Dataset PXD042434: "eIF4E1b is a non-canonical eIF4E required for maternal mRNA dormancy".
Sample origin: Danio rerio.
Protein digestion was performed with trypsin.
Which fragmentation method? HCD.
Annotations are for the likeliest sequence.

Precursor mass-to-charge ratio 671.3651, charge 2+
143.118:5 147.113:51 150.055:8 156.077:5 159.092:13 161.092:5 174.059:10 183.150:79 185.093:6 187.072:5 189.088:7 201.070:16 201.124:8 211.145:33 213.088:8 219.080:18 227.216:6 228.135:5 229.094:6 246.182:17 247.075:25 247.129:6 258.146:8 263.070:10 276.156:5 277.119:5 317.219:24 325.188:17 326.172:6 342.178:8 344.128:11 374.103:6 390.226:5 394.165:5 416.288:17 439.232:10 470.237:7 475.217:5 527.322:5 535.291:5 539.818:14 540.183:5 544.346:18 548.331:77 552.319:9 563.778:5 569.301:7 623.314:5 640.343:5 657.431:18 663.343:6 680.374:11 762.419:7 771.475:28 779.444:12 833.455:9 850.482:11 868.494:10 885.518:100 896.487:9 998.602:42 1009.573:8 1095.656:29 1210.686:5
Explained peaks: 147.113 (y1); 183.150 (int. PL-CO); 185.093 (int. DP-CO); 211.145 (int. PL); 213.088 (int. DP); 219.080 (a2); 228.135 (int. LN); 229.094 (int. NN); 246.182 (y2); 247.075 (b2); 317.219 (y3); 325.188 (int. PLN); 326.172 (int. DPL); 342.178 (int. LNN); 344.128 (b3); 416.288 (y4); 439.232 (int. PLNN); 470.237 (int. NNLQ); 527.322 (y5-NH3); 539.818 (y10-NH3++); 544.346 (y5); 548.331 (y10++); 552.319 (int. PLNNL); 657.431 (y6); 680.374 (int. PLNNLQ); 771.475 (y7); 868.494 (y8-NH3); 885.518 (y8); 998.602 (y9); 1095.656 (y10); 1210.686 (y11)
Interpretation: MDPLNNLQVAVK
ID confidence: secure, 99%
PTMs: none
Bonds covered: 11 of 11
Observed mass: 1340.716 Da